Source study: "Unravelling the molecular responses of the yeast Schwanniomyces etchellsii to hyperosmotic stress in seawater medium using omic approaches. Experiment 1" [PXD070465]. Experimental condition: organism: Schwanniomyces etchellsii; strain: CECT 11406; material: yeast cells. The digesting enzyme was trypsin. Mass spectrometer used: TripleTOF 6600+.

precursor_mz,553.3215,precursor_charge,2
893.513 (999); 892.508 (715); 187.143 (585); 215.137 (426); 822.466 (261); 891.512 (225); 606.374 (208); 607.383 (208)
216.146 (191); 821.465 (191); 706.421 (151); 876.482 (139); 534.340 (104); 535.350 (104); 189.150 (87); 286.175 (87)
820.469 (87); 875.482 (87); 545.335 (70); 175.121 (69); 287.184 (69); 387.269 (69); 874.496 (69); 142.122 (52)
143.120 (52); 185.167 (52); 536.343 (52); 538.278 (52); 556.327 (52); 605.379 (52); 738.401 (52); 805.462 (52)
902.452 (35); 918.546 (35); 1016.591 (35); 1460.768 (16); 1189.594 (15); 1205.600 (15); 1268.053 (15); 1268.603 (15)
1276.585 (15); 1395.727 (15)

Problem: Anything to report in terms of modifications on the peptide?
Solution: No reportable modification.

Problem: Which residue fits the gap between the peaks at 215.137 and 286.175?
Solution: The step is 71.038; alanine (A) has residue mass 71.037 and matches it.

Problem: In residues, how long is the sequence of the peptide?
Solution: Peptide length = 10 residues.

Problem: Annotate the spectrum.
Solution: 175.121 (y1 +R); 387.269 (y3 +VI); 534.340 (y4 +F); 605.379 (y5 +A); 706.421 (y6 +T); 820.469 (y7 +N); 891.512 (y8 +A); 215.137 (b2 +TL); 286.175 (b3 +A); 187.143 (a2)

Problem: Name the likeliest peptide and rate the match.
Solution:
1. TLANTAFVIR, probability 99%

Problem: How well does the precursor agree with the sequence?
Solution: A theoretical m/z of 553.3218 puts the error at -0.6 ppm.

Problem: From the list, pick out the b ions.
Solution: b2 and b3.